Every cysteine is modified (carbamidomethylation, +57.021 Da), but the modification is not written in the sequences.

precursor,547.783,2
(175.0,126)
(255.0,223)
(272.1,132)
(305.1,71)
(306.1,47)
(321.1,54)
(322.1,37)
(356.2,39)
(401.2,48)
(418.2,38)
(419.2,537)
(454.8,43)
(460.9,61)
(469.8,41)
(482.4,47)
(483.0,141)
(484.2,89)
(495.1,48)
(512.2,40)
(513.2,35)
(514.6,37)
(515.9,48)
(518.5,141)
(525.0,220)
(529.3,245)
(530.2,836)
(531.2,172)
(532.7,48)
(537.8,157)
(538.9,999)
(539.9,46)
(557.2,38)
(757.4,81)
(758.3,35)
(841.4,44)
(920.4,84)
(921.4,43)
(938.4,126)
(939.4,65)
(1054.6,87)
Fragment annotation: 175.0 (y1) | 321.1 (y2-17) | 469.8 (y8^2) | 529.3 (a5) | 538.9 (precursor-18^2) | 557.2 (b5) | 757.4 (b7) | 758.3 (b7 13C) | 841.4 (y7) | 920.4 (b8) | 938.4 (y8) | 939.4 (y8 13C)
Best candidate: RPSSESLYR - 99%
Chemical formula: C46H75N15O16; Matched intensity: 36%; Backbone bonds with an ion: 5 of 8; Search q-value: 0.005; From protein: DNA/RNA-binding domain of Phe-tRNA-synthetase-like protein (HNR31_001426, A0A7V9Z5X8); Location: 79-87; Stretches of unproven order: S3-E5, S6-L7

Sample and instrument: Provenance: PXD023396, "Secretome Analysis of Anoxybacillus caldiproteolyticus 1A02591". Species sampled: Thermaerobacillus caldiproteolyticus. Experimental condition: strain: 1A02591; material: culture supernatant (secretome); medium: casein medium (0.3% casein, 0.2% yeast extract, artificial seawater, pH 7.5); time: 12 h growth at 55°C; extract: TCA/acetone precipitated proteins, trypsin digest; genome: JAEILW000000000. Proteins were digested with trypsin. Acquisition details: instrument LTQ Orbitrap Elite, fragmentation CID. The fragment scans are low resolution (about ±0.5 m/z).